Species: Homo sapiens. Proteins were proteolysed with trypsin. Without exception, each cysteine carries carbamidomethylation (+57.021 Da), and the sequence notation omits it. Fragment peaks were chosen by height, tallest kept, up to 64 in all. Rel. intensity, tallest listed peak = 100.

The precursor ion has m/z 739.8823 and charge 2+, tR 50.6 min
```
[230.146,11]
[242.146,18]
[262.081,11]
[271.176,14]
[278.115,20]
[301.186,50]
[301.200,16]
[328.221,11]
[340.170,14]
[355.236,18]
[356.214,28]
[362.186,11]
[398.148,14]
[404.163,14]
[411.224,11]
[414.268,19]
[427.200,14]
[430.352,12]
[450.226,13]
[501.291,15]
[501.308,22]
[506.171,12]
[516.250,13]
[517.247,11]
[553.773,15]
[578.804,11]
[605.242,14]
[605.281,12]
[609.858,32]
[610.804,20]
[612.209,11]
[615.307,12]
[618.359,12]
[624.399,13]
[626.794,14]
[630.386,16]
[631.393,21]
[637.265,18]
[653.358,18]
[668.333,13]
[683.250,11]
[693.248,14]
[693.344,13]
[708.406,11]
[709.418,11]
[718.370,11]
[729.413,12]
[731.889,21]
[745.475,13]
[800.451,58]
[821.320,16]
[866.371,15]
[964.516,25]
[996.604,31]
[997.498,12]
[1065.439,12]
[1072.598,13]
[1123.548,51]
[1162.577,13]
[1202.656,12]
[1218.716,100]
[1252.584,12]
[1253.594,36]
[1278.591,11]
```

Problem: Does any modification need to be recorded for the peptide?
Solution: Negative.

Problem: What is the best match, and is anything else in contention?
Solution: ILECYADLSLPGK
Assignment confidence: 99%

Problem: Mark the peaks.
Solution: y3 (301.186); a3 (328.221); b3 (356.214); y4 (414.268); y5 (501.308); b4 (516.250); y10-NH3++ (553.773); y11++ (626.794); y7 (729.413); y8 (800.451); y10 (1123.548); y11 (1252.584)